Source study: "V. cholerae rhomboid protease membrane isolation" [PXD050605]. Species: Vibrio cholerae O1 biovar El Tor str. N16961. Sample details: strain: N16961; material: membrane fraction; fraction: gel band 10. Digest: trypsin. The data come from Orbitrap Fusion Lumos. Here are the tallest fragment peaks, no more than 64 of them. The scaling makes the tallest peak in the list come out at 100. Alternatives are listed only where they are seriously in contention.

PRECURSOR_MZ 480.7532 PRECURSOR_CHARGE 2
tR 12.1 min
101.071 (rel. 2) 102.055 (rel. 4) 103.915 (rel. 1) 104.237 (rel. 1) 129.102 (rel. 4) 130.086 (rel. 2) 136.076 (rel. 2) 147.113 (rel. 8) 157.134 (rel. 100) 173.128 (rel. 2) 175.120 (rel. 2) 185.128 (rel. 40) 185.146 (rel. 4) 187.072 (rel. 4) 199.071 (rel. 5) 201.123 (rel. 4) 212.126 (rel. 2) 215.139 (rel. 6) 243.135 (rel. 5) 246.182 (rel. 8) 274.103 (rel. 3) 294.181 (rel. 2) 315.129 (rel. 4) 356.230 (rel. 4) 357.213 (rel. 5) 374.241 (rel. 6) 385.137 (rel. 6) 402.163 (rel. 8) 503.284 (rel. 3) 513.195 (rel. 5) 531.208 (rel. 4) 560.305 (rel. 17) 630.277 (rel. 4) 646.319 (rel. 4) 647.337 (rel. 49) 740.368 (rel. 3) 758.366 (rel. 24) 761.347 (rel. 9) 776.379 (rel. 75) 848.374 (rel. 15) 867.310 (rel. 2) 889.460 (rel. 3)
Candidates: {"ALESGEQVK": "99%"}
Elemental formula: C40H69N11O16; Error: -0.5 ppm; Explained intensity: 83%; Backbone bonds with an ion: 8 of 8; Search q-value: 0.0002; Precursor neutral mass: 959.492 Da; Order not shown by the fragments: none
Identified fragments:
  101.071 Imm-Q
  102.055 Imm-E
  129.102 y1-H2O
  130.086 y1-NH3
  147.113 y1
  157.134 a2
  185.128 b2
  187.072 internal GE
  215.139 internal LE-CO
  243.135 internal LE
  246.182 y2
  274.103 internal ESG
  315.129 internal GEQ
  356.230 y3-H2O
  357.213 y3-NH3
  374.241 y3
  402.163 internal SGEQ
  503.284 y4
  560.305 y5
  647.337 y6
  758.366 y7-H2O
  776.379 y7
  889.460 y8